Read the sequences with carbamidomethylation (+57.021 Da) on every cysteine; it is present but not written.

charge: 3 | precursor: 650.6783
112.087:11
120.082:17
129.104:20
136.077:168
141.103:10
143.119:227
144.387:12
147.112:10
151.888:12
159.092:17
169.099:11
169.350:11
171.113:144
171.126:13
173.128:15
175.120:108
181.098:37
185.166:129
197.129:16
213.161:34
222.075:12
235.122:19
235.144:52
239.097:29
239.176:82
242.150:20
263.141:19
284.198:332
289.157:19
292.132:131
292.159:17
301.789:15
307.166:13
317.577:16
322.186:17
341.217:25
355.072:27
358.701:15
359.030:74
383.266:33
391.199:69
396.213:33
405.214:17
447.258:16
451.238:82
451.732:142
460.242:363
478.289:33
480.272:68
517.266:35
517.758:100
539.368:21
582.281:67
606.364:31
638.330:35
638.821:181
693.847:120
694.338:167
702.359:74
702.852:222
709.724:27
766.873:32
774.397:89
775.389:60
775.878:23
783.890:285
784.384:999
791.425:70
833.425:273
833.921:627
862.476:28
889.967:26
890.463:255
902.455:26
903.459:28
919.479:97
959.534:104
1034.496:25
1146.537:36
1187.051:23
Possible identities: {"GLIVYQLEN[Deamidated]QPSEFRR": "99%"}
Mods: deamidation on N9
Chemical formula: C87H136N24O27
Calculated mass: 1949.0007 Da
Bonds covered: 11 of 15
Protein: mRNA export factor RAE1 (RAE1, P78406)
Position in protein: 191-206
Organism: Homo sapiens
What each peak is: imm R-NH3 (112.087), imm F (120.082), imm Y (136.077), a2 (143.119), b2 (171.113), y1 (175.120), internal IV-CO (185.166), internal IV (213.161), internal VY-CO (235.144), internal QL (242.150), internal VY (263.141), b3 (284.198), internal YQ (292.132), b4 (383.266), internal VYQ (391.199), y6^2 (396.213), internal YQL (405.214), y7-H2O^2 (451.238), y7-NH3^2 (451.732), y7^2 (460.242), y3 (478.289), y8^2 (517.758), y9^2 (582.281), y10^2 (638.821), y11-H2O^2 (693.847), y11-NH3^2 (694.338), y11^2 (702.852), y6-NH3 (774.397), y12-NH3^2 (775.878), y12^2 (784.384), y6 (791.425), y13^2 (833.921), y14^2 (890.463), y7-NH3 (902.455), y7-NH3 iso1 (903.459), y7 (919.479), y8 (1034.496), y9-NH3 (1146.537)

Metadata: The origin of the sample is Homo sapiens. Digestion of the proteins employed trypsin. Method used for fragmentation: HCD.